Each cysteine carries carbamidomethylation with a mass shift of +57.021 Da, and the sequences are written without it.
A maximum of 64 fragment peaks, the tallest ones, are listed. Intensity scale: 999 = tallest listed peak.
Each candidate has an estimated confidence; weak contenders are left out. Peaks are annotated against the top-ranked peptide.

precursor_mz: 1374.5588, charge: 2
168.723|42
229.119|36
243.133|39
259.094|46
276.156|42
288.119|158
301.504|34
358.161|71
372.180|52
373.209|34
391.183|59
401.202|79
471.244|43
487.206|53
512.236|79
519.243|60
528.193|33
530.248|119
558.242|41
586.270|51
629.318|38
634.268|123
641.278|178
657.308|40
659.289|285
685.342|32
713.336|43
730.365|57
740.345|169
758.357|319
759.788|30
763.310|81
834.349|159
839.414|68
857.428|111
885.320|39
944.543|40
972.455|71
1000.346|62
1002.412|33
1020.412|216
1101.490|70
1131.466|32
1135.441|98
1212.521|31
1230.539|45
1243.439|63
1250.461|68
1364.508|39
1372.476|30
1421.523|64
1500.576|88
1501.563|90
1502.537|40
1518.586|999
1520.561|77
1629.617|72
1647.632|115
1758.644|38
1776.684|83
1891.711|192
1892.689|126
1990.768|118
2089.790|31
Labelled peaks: 276.156 -> y2, 391.183 -> y3, 519.243 -> y4, 634.268 -> y5, 763.310 -> y6, 834.349 -> y7, 1020.412 -> y9, 1135.441 -> y10, 1250.461 -> y11, 1364.508 -> y12, 1421.523 -> y13, 1518.586 -> y14, 759.788 -> y14 2+, 1647.632 -> y15, 1776.684 -> y16, 1891.711 -> y17, 1990.768 -> y18, 288.119 -> b3, 401.202 -> b4, 530.248 -> b5, 659.289 -> b6, 758.357 -> b7, 857.428 -> b8, 972.455 -> b9, 1101.490 -> b10, 1230.539 -> b11, 1002.412 -> y9-H2O, 1500.576 -> y14-H2O, 1501.563 -> y14-NH3, 1629.617 -> y15-H2O, 1758.644 -> y16-H2O, 512.236 -> b5-H2O, 641.278 -> b6-H2O, 740.345 -> b7-H2O, 839.414 -> b8-H2O, 1212.521 -> b11-H2O, 373.209 -> a4, 730.365 -> a7, 229.119 -> internal DL, 243.133 -> internal LE, 259.094 -> internal EE, 358.161 -> internal DLE, 372.180 -> internal LEE, 471.244 -> internal LEEV, 487.206 -> internal DLEE
First choice: TADLEEVVDEEPGNDDGEAEDQDEK
ID confidence: very high
Mods: none
Molecular formula: C109H166N28O55
Precursor mass error: -0.8 ppm
Explained intensity: 85%
Bond coverage: 20 of 24
Protein's organism: Gallus gallus
Precursor neutral mass: 2747.103 Da
Stretches of unproven order: T1-D3, G17-E18, E24-K25

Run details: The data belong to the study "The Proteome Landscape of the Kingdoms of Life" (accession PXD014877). A survey of the proteomes of about 100 taxonomically diverse organisms from all kingdoms of life (bacteria, archaea, protists, fungi, plants, animals), measured with one standardized workflow using a microstructured chromatography column. Eukaryotic digests were split into 8 high-pH reversed-phase fractions, while prokaryotes were measured as single runs. The data are used to compare proteome composition across species and to train peptide property prediction. The sample: organism: Gallus gallus; fraction: high-pH fraction 7. The digest was prepared with trypsin. Spectra were acquired by HCD fragmentation; the instrument was Q Exactive.